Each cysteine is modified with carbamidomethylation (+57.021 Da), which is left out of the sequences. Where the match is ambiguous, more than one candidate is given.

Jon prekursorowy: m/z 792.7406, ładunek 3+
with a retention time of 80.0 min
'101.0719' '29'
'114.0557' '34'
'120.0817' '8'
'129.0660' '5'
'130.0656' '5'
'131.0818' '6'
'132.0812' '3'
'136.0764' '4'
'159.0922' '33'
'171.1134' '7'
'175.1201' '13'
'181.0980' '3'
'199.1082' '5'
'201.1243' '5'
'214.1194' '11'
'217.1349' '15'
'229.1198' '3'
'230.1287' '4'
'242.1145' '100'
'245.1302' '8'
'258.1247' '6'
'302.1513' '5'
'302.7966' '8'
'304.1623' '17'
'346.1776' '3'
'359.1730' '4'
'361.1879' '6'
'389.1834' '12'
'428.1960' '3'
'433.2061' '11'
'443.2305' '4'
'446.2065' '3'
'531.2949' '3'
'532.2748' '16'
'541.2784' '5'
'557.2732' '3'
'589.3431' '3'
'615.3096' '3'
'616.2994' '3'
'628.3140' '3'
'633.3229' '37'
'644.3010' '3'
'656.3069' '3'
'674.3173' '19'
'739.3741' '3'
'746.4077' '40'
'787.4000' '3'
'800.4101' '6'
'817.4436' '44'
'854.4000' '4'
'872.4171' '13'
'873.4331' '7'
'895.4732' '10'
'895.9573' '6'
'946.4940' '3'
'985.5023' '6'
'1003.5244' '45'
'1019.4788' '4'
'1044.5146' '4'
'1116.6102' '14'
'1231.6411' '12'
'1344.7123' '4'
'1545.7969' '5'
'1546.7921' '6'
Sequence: (ac)-AQFPTPFGGSLDIWAITVEER
Probability correct: 99%
Alternatives: none in contention
Calculated mass: 2375.1798 Da; Precursor error: +8.5 ppm; Explained intensity: 80%; Bond coverage: 15 of 20; From protein: Intersectin-1 (Itsn1, Q9WVE9); Protein's organism: Rattus norvegicus; Measured neutral mass: 2375.200 Da; Order taken from the database: P4-F7, G8-S10
What each peak is:
'101.0719' '29' (immonium Q)
'114.0557' '34' (b1)
'120.0817' '8' (immonium F)
'129.0660' '5' (?)
'130.0656' '5' (?)
'131.0818' '6' (?)
'132.0812' '3' (?)
'136.0764' '4' (?)
'159.0922' '33' (immonium W)
'171.1134' '7' (int PT-CO)
'175.1201' '13' (y1)
'181.0980' '3' (int PT-H2O)
'199.1082' '5' (int PT)
'201.1243' '5' (int SL)
'214.1194' '11' (a2)
'217.1349' '15' (int FP-CO)
'229.1198' '3' (int LD)
'230.1287' '4' (?)
'242.1145' '100' (b2)
'245.1302' '8' (int FP)
'258.1247' '6' (y4-NH3++)
'302.1513' '5' (int PFG)
'302.7966' '8' (?)
'304.1623' '17' (y2)
'346.1776' '3' (int FPT)
'359.1730' '4' (int PFGG)
'361.1879' '6' (a3)
'389.1834' '12' (b3)
'428.1960' '3' (?)
'433.2061' '11' (y3)
'443.2305' '4' (int FPTP)
'446.2065' '3' (int PFGGS)
'531.2949' '3' (?)
'532.2748' '16' (y4)
'541.2784' '5' (?)
'557.2732' '3' (int PTPFGG)
'589.3431' '3' (?)
'615.3096' '3' (y5-H2O)
'616.2994' '3' (y5-NH3)
'628.3140' '3' (?)
'633.3229' '37' (y5)
'644.3010' '3' (?)
'656.3069' '3' (?)
'674.3173' '19' (?)
'739.3741' '3' (?)
'746.4077' '40' (y6)
'787.4000' '3' (?)
'800.4101' '6' (?)
'817.4436' '44' (y7)
'854.4000' '4' (?)
'872.4171' '13' (?)
'873.4331' '7' (?)
'895.4732' '10' (?)
'895.9573' '6' (?)
'946.4940' '3' (?)
'985.5023' '6' (?)
'1003.5244' '45' (y8)
'1019.4788' '4' (?)
'1044.5146' '4' (?)
'1116.6102' '14' (y9)
'1231.6411' '12' (y10)
'1344.7123' '4' (y11)
'1545.7969' '5' (y14)
'1546.7921' '6' (y14 iso1)

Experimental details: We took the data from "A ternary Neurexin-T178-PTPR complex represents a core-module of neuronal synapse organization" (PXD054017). The study covers Mus musculus and Rattus norvegicus. Proteolysis: trypsin. Spectra were acquired by HCD fragmentation.